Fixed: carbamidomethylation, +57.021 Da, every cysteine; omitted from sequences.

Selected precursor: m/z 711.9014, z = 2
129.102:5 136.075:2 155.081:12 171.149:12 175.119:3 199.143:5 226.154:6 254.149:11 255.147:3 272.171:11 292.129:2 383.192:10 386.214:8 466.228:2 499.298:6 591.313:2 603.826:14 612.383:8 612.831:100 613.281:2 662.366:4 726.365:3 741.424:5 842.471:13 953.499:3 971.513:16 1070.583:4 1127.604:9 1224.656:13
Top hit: VVPGVETELLNPR
Conf.: 99%
Chemical formula: C63H107N17O20; Calculated monoisotopic mass: 1421.7878 Da; Precursor mass error: +0.3 ppm; Share of listed intensity explained: 92%; Cleavages seen: 12 of 12; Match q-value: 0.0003; Precursor neutral mass: 1421.788 Da
Identified fragments: 155.081 (int PG), 171.149 (a2), 175.119 (y1), 199.143 (b2), 254.149 (int VPG), 255.147 (y2-NH3), 272.171 (y2), 383.192 (int PGVE), 386.214 (y3), 499.298 (y4), 603.826 (y11-H2O++), 612.383 (y5), 612.831 (y11++), 613.281 (int PGVETE), 662.366 (y12++), 741.424 (y6), 842.471 (y7), 953.499 (y8-H2O), 971.513 (y8), 1070.583 (y9), 1127.604 (y10), 1224.656 (y11)

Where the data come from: Metaproteomic analysis of biological traces recovered from historical garments to identify proteins from humans, microbes and other organisms. Thirteen textile samples were analysed. Conditions of this sample: material: biological traces on historical clothing; extract: SDS-PAGE single band, trypsin digest. Protein cleavage by trypsin. The mass spectrometer used for acquisition was Orbitrap Astral.